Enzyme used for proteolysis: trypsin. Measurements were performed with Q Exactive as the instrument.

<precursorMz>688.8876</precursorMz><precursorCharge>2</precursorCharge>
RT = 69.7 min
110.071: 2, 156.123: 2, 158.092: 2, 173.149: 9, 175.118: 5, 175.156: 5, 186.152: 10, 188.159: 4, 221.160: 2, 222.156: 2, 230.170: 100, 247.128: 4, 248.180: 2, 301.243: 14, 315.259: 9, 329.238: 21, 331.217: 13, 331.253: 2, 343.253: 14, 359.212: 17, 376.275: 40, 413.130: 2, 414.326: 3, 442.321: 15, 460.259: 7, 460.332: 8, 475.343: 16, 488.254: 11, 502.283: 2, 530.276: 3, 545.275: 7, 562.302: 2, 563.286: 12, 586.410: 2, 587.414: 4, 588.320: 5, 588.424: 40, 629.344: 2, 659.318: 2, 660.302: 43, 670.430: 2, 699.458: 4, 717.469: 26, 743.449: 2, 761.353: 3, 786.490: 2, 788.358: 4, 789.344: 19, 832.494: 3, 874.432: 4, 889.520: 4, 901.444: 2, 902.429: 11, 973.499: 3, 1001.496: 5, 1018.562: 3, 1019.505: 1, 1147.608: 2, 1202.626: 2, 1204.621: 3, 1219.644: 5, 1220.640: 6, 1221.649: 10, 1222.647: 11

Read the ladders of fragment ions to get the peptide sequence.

The precursor is at m/z 688.8876, its charge is 2+, and its neutral mass is 1375.761 Da.

y ions: C-terminus first, starting mass water plus a proton (19.018):
y1 376.275: +357.257 = K(+229.16)
y2 475.343: +99.068 = V
y3 588.424: +113.081 = L/I
y4 717.469: +129.045 = E
y5 832.494: +115.025 = perhaps D
y6 889.520: +57.026 = G
y7 1018.562: +129.042 = E
The last y ion falls 358.21 short of MH+, which corresponds to E with the terminal +229.16

b ions, from the N-terminus, starting at a proton (1.007):
b1 359.212: +358.205 = E with the terminal +229.16
b2 488.254: +129.042 = E
b3 545.275: +57.021 = G
b4 660.302: +115.027 = perhaps D
b5 789.344: +129.042 = E
b6 902.429: +113.085 = L/I
b7 1001.496: +99.067 = V
From the final b ion to the full peptide (MH+, water subtracted): 357.26 = K(+229.16)

Together the steps give [TMT6plex]-EEG[115.027]ELVK[TMT6plex], with each open stretch written as its mass. Mass does not tell L from I, so L stands for either.

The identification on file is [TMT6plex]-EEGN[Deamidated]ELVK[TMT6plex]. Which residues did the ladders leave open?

115.027 Da is N[Deamidated], whose residues add up to 115.027.
Total: 1375.760 Da calculated, 1375.761 Da from the precursor.

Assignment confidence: 99%
Peak identities:
cleaved tag	230.17
a1	331.22
b1	359.21
y1	376.28
a2	460.26
y2	475.34
b2	488.25
b3	545.28
y3	588.42
b4	660.30
y4-H2O	699.46
y4	717.47
a5	761.35
b5	789.34
y5	832.49
a6	874.43
y6	889.52
b6	902.43
a7	973.50
b7	1001.50
y7	1018.56